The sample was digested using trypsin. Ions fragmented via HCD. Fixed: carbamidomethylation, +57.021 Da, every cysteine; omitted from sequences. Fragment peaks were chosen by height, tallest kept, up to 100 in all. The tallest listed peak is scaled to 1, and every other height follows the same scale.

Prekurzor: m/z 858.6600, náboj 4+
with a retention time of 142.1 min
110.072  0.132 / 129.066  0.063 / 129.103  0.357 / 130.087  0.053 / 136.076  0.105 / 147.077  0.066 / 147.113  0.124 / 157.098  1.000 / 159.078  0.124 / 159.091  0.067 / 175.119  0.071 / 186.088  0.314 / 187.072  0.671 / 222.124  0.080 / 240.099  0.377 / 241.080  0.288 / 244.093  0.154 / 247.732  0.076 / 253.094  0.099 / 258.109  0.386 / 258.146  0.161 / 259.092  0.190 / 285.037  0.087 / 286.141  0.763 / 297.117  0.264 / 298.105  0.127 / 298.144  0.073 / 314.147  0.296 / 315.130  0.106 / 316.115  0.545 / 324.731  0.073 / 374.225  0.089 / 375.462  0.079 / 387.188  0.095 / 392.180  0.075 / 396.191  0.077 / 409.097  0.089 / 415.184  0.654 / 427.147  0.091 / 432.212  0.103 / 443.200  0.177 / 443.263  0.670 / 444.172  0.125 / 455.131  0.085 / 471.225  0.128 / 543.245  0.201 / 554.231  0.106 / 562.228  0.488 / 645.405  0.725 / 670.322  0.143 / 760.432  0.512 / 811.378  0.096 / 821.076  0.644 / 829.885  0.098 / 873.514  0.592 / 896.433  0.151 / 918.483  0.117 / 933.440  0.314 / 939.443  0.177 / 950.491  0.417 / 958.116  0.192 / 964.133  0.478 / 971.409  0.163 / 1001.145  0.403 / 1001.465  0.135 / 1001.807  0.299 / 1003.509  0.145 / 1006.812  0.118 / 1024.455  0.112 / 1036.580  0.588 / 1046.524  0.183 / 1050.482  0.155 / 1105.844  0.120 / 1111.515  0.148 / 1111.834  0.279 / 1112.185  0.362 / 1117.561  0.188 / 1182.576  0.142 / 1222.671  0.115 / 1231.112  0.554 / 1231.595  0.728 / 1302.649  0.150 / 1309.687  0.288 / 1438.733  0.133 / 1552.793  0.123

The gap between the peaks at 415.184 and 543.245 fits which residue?
Here the gap is 128.061, a match for glutamine (Q) with its residue mass of 128.059.

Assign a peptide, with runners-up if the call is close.
VGEEQGQENPPDHDPIHDQSWYLDQTLRK, 0.90

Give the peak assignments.
110.072 Imm-H, 129.103 a2, 130.087 y1-NH3, 136.076 Imm-Y, 147.113 y1, 157.098 b2, 159.078 internal-GE-CO, 159.091 Imm-W, 186.088 internal-QG, 187.072 internal-GE, 240.099 internal-EQ-H2O, 244.093 internal-EN, 253.094 internal-DH, 258.109 internal-EQ, 258.146 a3, 259.092 internal-EE, 286.141 b3, 298.105 internal-GEE-H2O, 314.147 internal-QGQ, 315.130 internal-EQG, 316.115 internal-GEE, 387.188 a4, 392.180 internal-YLD, 415.184 b4, 444.172 internal-GEEQ, 543.245 b5, 562.228 internal-PPDHD, 645.405 y5, 760.432 y6, 821.076 y20+++, 873.514 y7, 950.491 y15++, 971.409 b9, 1036.580 y8, 1111.515 y28+++, 1182.576 y19++, 1222.671 y9, 1231.112 y20++, 1309.687 y10, 1552.793 y12